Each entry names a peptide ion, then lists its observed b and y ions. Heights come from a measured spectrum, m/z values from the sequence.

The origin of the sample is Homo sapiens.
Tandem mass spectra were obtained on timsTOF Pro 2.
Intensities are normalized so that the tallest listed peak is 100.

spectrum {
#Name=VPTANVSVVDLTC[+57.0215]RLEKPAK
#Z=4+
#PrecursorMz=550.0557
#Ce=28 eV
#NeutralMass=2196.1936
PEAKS
483.256(50.7) [b5] / 551.805(56.5) [y9²⁺] / 572.340(89.8) [y5] / 582.325(34.8) [b6] / 608.348(44.9) [y10²⁺] / 665.861(100.0) [y11²⁺]
669.357(60.9) [b7] / 715.395(58.0) [y12²⁺]
}

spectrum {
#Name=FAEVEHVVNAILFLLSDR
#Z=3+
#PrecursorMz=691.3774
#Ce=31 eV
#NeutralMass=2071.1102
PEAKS
377.178(44.4) [y3] / 406.701(37.6) [b7²⁺] / 432.253(26.5) [y7²⁺] / 447.224(59.0) [b4] / 490.262(64.9) [y4] / 513.256(37.6) [b9²⁺]
548.775(51.3) [b10²⁺] / 603.346(100.0) [y5] / 605.317(32.5) [b11²⁺] / 713.325(42.7) [b6] / 750.414(41.9) [y6] / 812.394(39.3) [b7]
863.499(98.3) [y7] / 1025.505(23.9) [b9] / 1047.620(23.1) [y9] / 1096.542(8.5) [b10] / 1209.626(46.1) [b11] / 1260.731(8.5) [y11]
}

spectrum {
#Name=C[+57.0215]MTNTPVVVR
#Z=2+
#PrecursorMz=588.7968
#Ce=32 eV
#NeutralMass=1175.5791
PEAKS
274.187(45.1) [y2] / 292.078(23.0) [b2] / 373.256(31.0) [y3] / 393.126(38.1) [b3] / 472.324(21.2) [y4] / 569.377(100.0) [y5]
608.217(46.0) [b5] / 670.425(8.9) [y6] / 784.468(63.7) [y7] / 885.515(44.2) [y8]
}

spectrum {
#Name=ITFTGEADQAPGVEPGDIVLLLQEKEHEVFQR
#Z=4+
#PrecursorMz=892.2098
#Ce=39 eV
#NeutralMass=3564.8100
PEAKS
362.207(9.6) [b3] / 408.212(76.9) [y6²⁺] / 450.246(9.6) [y3] / 463.255(37.5) [b4] / 472.733(49.0) [y7²⁺] / 536.780(50.0) [y8²⁺]
549.314(10.6) [y4] / 601.302(22.1) [y9²⁺] / 649.319(23.1) [b6] / 678.357(26.9) [y5] / 720.356(33.6) [b7] / 721.873(43.3) [y11²⁺]
815.416(12.5) [y6] / 834.957(21.2) [y13²⁺] / 835.383(9.6) [b8] / 884.491(44.2) [y14²⁺] / 963.442(11.5) [b9] / 998.547(27.9) [y16²⁺]
1027.057(52.9) [y17²⁺] / 1034.479(58.6) [b10] / 1072.553(9.6) [y8] / 1075.584(100.0) [y18²⁺] / 1131.532(10.6) [b11] / 1140.105(20.2) [y19²⁺]
1188.553(41.4) [b12] / 1189.639(32.7) [y20²⁺] / 1201.596(46.1) [y9] / 1218.150(29.8) [y21²⁺] / 1266.677(94.2) [y22²⁺] / 1287.622(23.1) [b13]
1302.195(33.6) [y23²⁺] / 1329.655(49.0) [y10] / 1423.738(9.6) [y25²⁺] / 1442.739(24.0) [y11] / 1444.737(25.0) [b27²⁺] / 1555.823(24.0) [y12]
}

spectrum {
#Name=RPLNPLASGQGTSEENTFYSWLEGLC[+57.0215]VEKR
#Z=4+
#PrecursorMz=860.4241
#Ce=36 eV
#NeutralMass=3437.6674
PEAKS
254.161(12.0) [b2] / 289.674(63.9) [b5²⁺] / 303.214(38.5) [y2] / 346.216(30.1) [b6²⁺] / 381.735(32.5) [b7²⁺] / 431.234(27.7) [y7²⁺]
432.257(36.1) [y3] / 481.288(43.4) [b4] / 517.791(49.4) [b10²⁺] / 546.301(54.2) [b11²⁺] / 596.825(26.5) [b12²⁺] / 640.341(100.0) [b13²⁺]
645.337(55.4) [y10²⁺] / 688.853(91.6) [y11²⁺] / 691.356(14.5) [y5] / 691.425(49.4) [b6] / 762.462(32.5) [b7] / 770.385(12.0) [y12²⁺]
804.440(12.0) [y6] / 843.919(79.5) [y13²⁺] / 849.494(27.7) [b8] / 861.461(80.7) [y7] / 906.516(25.3) [b9] / 951.464(12.0) [y15²⁺]
990.504(78.3) [y8] / 1015.986(12.0) [y16²⁺] / 1034.574(45.8) [b10] / 1080.507(62.6) [y17²⁺] / 1091.596(28.9) [b11] / 1103.588(26.5) [y9]
1124.023(41.0) [y18²⁺] / 1174.547(27.7) [y19²⁺] / 1192.643(12.0) [b12] / 1203.057(63.9) [y20²⁺] / 1267.087(33.7) [y21²⁺] / 1339.114(47.0) [y23²⁺]
1374.632(13.3) [y24²⁺]
}

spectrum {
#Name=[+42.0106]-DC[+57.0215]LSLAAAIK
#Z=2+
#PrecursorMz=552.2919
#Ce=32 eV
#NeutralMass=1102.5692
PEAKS
260.197(39.8) [y2] / 473.308(94.3) [y5] / 518.192(58.0) [b4] / 586.392(100.0) [y6] / 631.276(13.6) [b5] / 773.350(12.5) [b7]
}

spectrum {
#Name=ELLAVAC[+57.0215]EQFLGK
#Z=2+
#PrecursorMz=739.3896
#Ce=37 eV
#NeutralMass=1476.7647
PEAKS
243.134(100.0) [b2] / 317.218(97.0) [y3] / 356.218(49.0) [b3] / 427.255(36.0) [b4] / 464.287(36.0) [y4] / 526.324(28.0) [b5]
592.345(46.0) [y5] / 597.361(51.0) [b6] / 721.388(23.0) [y6] / 881.419(43.0) [y7] / 952.456(71.0) [y8] / 1051.524(58.0) [y9]
1122.561(40.0) [y10] / 1235.645(23.0) [y11]
}

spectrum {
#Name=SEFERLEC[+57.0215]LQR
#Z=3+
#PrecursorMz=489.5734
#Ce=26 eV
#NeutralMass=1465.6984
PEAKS
217.082(6.4) [b2] / 353.171(14.7) [y5²⁺] / 416.262(14.7) [y3] / 487.764(21.4) [y7²⁺] / 552.285(38.8) [y8²⁺] / 576.292(15.6) [y4]
625.819(100.0) [y9²⁺] / 690.340(13.1) [y10²⁺] / 705.335(15.6) [y5] / 818.419(10.4) [y6] / 974.520(3.1) [y7]
}

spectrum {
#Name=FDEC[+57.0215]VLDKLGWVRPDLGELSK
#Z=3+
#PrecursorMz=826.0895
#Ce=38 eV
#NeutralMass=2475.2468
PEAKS
234.145(9.7) [y2] / 263.103(33.1) [b2] / 347.229(31.4) [y3] / 392.145(54.8) [b3] / 507.783(10.5) [y9²⁺] / 533.293(9.7) [y5]
552.176(10.5) [b4] / 557.317(66.9) [y10²⁺] / 646.377(34.7) [y6] / 650.356(21.0) [y11²⁺] / 651.244(61.3) [b5] / 678.867(62.9) [y12²⁺]
682.321(8.1) [b11²⁺] / 735.409(46.8) [y13²⁺] / 764.328(58.1) [b6] / 799.457(25.0) [y14²⁺] / 856.970(54.8) [y15²⁺] / 858.457(20.2) [y8]
879.355(33.1) [b7] / 913.512(100.0) [y16²⁺] / 915.946(21.8) [b15²⁺] / 963.046(16.9) [y17²⁺] / 972.488(38.7) [b16²⁺] / 1043.062(12.9) [y18²⁺]
1065.520(40.3) [b18²⁺] / 1107.583(9.7) [y19²⁺] / 1113.626(29.8) [y10] / 1120.534(34.7) [b9] / 1122.062(51.6) [b19²⁺] / 1165.096(8.9) [y20²⁺]
1165.578(20.2) [b20²⁺] / 1299.706(8.1) [y11]
}

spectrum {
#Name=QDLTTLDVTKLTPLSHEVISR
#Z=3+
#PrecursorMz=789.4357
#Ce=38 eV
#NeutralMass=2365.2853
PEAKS
244.093(46.3) [b2] / 357.177(53.7) [b3] / 370.706(47.4) [y6²⁺] / 375.235(84.2) [y3] / 414.222(44.2) [y7²⁺] / 458.225(11.6) [b4]
470.764(21.1) [y8²⁺] / 474.303(100.0) [y4] / 519.291(82.1) [y9²⁺] / 559.272(46.3) [b5] / 569.814(47.4) [y10²⁺] / 603.346(49.5) [y5]
626.356(24.2) [y11²⁺] / 665.367(67.4) [b12²⁺] / 672.356(31.6) [b6] / 690.404(22.1) [y12²⁺] / 740.405(73.7) [y6] / 740.928(43.2) [y13²⁺]
787.383(31.6) [b7] / 790.462(65.3) [y14²⁺] / 813.951(11.6) [b15²⁺] / 827.437(52.6) [y7] / 847.975(72.6) [y15²⁺] / 882.481(11.6) [b16²⁺]
904.517(11.6) [y16²⁺] / 940.521(50.5) [y8] / 955.041(54.7) [y17²⁺] / 987.499(26.3) [b9] / 996.536(24.2) [b18²⁺] / 1005.565(57.9) [y18²⁺]
1037.574(61.0) [y9] / 1053.078(24.2) [b19²⁺] / 1062.107(70.5) [y19²⁺] / 1115.594(24.2) [b10] / 1119.621(79.0) [y20²⁺] / 1138.621(60.0) [y10]
1228.678(14.7) [b11] / 1251.706(37.9) [y11] / 1329.726(41.1) [b12] / 1379.801(45.3) [y12] / 1480.848(41.1) [y13]
}

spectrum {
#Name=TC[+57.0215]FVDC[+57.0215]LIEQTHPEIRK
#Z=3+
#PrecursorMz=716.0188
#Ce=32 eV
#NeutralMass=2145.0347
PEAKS
262.086(60.9) [b2] / 409.154(76.8) [b3] / 416.298(73.9) [y3] / 508.222(81.2) [b4] / 569.304(15.9) [y9²⁺] / 642.393(56.5) [y5]
682.388(53.6) [y11²⁺] / 762.404(34.8) [y12²⁺] / 779.452(17.4) [y6] / 819.917(44.9) [y13²⁺] / 869.451(15.9) [y14²⁺] / 942.985(100.0) [y15²⁺]
1137.601(33.3) [y9] / 1250.685(23.2) [y10]
}

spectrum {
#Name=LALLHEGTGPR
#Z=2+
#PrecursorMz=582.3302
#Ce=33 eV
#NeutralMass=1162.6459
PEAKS
298.213(90.2) [b3] / 430.241(44.1) [y4] / 487.262(90.2) [y5] / 548.355(66.7) [b5] / 616.305(96.1) [y6] / 734.420(40.2) [b7]
753.364(100.0) [y7] / 866.448(23.5) [y8] / 892.489(36.3) [b9] / 979.532(10.8) [y9] / 1050.569(10.8) [y10]
}

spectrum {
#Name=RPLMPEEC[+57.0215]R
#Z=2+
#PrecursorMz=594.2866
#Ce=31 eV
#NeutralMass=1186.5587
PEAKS
335.150(100.0) [y2] / 464.192(33.9) [y3] / 498.286(80.7) [b4] / 690.288(70.9) [y5] / 724.381(41.9) [b6] / 821.328(48.4) [y6]
853.424(66.1) [b7] / 1031.465(90.3) [y8]
}

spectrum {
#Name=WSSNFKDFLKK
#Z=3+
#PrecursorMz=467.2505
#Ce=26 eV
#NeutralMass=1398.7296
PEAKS
275.208(100.0) [y2] / 463.279(97.3) [y7²⁺] / 520.300(68.0) [y8²⁺] / 535.360(16.0) [y4] / 563.816(66.7) [y9²⁺] / 607.332(29.3) [y10²⁺]
650.387(42.7) [y5] / 778.482(40.0) [y6]
}